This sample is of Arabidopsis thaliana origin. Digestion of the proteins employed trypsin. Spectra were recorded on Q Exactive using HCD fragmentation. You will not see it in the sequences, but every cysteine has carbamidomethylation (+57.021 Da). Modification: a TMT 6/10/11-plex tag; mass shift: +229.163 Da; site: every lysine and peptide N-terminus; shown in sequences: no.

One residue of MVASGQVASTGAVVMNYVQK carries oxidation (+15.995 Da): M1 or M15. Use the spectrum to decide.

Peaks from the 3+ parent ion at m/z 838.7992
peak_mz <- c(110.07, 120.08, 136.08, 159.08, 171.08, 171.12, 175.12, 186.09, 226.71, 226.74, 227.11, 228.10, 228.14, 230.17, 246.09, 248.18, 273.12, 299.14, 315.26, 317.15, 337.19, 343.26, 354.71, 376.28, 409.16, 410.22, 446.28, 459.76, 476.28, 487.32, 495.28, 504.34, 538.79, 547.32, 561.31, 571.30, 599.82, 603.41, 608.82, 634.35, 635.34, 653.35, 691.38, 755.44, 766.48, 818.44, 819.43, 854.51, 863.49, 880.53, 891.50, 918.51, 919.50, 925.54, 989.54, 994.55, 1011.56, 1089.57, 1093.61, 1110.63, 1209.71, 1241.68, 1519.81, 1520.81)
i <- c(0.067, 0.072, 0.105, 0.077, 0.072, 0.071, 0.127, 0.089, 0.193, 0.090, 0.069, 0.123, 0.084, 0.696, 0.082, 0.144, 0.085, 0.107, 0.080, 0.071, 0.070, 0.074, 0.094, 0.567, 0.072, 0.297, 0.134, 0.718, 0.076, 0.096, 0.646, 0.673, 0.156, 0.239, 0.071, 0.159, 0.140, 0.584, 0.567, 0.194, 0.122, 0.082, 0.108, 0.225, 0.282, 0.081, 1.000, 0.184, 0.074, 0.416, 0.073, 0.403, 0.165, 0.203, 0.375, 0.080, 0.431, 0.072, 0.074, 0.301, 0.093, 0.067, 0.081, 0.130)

The evidence from b6 at 819.43, b7 at 918.51 and y6 at 1011.56 fits M1 and not M15. M(ox)VASGQVASTGAVVMNYVQK, modified at M1.

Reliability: 0.99
Ions assigned: 136.08: immonium Y | 159.08: int. AS | 171.12: int. VA | 186.09: int. GQ | 228.14: int. QV | 230.17: intact tag | 246.09: int. MN | 273.12: int. SGQ | 317.15: int. ASTG | 376.28: y1 | 409.16: int. MNY | 476.28: b2 | 487.32: y2-NH3 | 504.34: y2 | 547.32: b3 | 603.41: y3 | 634.35: b4 | 691.38: b5 | 755.44: b6-CH4SO | 766.48: y4 | 819.43: b6 | 854.51: b7-CH4SO | 863.49: y5-NH3 | 880.53: y5 | 918.51: b7 | 919.50: b7 iso1 | 925.54: b8-CH4SO | 989.54: b8 | 1011.56: y6 | 1093.61: y7-NH3 | 1110.63: y7 | 1209.71: y8 | 1241.68: b12-CH4SO